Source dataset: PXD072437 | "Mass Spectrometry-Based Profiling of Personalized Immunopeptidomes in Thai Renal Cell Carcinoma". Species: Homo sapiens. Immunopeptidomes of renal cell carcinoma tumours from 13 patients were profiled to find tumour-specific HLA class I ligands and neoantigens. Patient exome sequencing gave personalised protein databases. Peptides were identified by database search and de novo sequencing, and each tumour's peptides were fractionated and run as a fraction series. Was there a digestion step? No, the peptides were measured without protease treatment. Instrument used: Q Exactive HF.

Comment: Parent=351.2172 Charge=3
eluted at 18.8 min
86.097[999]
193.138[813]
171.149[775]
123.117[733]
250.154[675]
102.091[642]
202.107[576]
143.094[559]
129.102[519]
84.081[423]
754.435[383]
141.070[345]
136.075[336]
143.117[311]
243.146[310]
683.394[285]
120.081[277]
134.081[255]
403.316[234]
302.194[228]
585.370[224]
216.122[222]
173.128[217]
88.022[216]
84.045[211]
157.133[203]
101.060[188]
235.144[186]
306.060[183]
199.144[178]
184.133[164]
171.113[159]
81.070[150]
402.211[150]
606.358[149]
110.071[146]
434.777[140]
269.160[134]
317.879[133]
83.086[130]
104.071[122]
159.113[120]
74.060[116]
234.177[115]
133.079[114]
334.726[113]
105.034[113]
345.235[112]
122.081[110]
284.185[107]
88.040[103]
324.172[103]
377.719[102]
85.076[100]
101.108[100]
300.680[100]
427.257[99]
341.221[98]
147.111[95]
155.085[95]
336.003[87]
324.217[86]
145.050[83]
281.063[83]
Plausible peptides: {"VVVAWRPPK": "strong, 90%"}
Modifications: none; Chemical formula: C51H82N14O10; Precursor mass error: -3.9 ppm; Protein: Leucine-rich repeat LGI family member 4 (LGI4, Q8N135); Protein positions: 16-24; Protein's organism: Homo sapiens
Ion assignments:
ion	m/z
y1	147.111
y1++	74.060
y3	341.221
y3++	171.113
y5	683.394
y6	754.435
y6++	377.719
y7++	427.257
b2	199.144
y1-H2O	129.102
a2	171.149
immonium K-NH3	84.081
immonium K	101.108